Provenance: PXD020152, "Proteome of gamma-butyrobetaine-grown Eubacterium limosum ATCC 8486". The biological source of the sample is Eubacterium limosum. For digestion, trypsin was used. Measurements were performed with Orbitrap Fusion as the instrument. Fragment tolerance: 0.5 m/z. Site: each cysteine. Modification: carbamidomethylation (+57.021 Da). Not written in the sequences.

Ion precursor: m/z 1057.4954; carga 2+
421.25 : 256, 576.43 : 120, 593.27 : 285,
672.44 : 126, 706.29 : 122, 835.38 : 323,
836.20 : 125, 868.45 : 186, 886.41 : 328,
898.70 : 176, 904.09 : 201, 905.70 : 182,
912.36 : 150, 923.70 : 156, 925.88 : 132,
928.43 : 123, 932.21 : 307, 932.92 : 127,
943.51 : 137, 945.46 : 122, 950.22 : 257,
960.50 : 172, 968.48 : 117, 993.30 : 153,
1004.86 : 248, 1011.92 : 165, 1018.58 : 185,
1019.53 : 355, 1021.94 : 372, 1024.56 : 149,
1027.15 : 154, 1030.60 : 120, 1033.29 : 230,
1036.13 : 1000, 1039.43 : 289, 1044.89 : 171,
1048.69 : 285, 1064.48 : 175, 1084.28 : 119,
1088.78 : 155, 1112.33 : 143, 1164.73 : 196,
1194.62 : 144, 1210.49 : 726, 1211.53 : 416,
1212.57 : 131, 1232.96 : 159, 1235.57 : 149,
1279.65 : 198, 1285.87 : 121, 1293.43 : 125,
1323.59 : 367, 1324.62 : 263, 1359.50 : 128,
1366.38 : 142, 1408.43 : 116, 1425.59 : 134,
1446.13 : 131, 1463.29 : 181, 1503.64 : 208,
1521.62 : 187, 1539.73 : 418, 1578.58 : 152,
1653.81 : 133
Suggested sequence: FELADGGTIFLDEIGDMDR
Confidence in the match: 0.99
Chemical formula: C92H140N22O33S
Theoretical neutral mass: 2112.9674 Da
Precursor error: +4.2 ppm
Cleavages seen: 10 of 18
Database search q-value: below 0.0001
Observed mass: 2112.976 Da
Order not shown by the fragments: F1-A4, G6-T8, F10-L11, M17-R19
Fragment assignments: y10 1210.49, y10 M+1 1211.53, y11 1323.59, b9-H2O 886.41, y7 835.38, y5 593.27, prec-H2O++ 1048.69, y11 M+1 1324.62, y8 950.22, y3 421.25, b14-H2O 1503.64, b12 1279.65, b11 1164.73, b14 or y14-NH3 1521.62, b15 1578.58, y15 1653.81, b7-H2O 672.44, y7 M+1 836.20, y6 706.29, b5 576.43